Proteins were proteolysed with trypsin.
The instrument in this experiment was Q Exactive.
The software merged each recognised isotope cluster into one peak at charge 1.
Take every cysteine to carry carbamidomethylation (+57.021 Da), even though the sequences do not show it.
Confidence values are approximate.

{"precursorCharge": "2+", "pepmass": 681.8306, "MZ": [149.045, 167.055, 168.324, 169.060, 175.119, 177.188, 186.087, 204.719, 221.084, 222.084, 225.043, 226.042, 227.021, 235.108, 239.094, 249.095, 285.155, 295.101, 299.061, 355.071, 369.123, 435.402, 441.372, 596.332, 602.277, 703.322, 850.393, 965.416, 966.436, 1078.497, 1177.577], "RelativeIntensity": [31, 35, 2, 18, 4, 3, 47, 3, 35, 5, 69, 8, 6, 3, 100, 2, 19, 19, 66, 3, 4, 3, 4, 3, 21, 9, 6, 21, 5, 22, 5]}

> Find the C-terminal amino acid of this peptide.
The residue is lysine (K).

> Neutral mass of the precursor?
1361.647 Da [(m/z − 1.00728) × 2].

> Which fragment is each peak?
602.277 y(6); 703.322 y(7) +T; 850.393 y(8) +F; 965.416 y(9) +D; 1078.497 y(10) +L; 1177.577 y(11) +V; 186.087 b(2) +GQ; 285.155 b(3) +V; 169.060 b(2)-NH3

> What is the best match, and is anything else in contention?
GQVLDFTPEGGDK, 0.99

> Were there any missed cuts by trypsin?
None present.

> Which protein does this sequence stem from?
Succinate dehydrogenase [ubiquinone] flavoprotein subunit, mitochondrial (sdha-2, O44954), residues 393 to 405.

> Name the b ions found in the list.
b2 and b3.

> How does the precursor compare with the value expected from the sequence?
Referenced to the computed m/z of 681.8304, the error is +0.2 ppm.